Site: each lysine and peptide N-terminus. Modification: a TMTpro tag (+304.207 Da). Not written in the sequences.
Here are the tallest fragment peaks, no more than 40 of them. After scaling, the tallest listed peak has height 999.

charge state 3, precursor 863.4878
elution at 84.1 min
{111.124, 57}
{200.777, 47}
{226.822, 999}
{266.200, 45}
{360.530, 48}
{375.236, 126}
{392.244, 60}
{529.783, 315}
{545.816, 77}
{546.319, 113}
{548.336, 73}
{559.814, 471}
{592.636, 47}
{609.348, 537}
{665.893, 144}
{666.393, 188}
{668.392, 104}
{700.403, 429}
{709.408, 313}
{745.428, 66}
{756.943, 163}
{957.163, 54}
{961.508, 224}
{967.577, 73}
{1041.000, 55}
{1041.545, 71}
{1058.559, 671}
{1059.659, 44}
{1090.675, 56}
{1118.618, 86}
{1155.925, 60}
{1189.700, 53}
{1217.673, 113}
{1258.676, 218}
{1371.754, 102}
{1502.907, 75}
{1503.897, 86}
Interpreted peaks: y3 +LSR = 375.236 | y8 = 961.508 | y9 +P = 1058.559 | y9++ = 529.783 | y11 +SL = 1258.676 | y12 +I = 1371.754 | b8 = 1118.618 | b8++ = 559.814 | b9++ +V = 609.348 | b10++ +I = 665.893 | b11++ +S = 709.408 | b11-H2O++ = 700.403 | b12-H2O++ = 756.943 | b10++ iso1 = 666.393
Candidates: {"RNSGLASQVISLPPFQVDLSR": "leaning, 70%", "RNSGLASQVISIPPFQVDLSR": "doubtful, 20%"}
Neutral mass: 2587.442 Da

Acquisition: The protein sample was treated with trypsin for digestion. For these measurements the instrument was Orbitrap Fusion Lumos.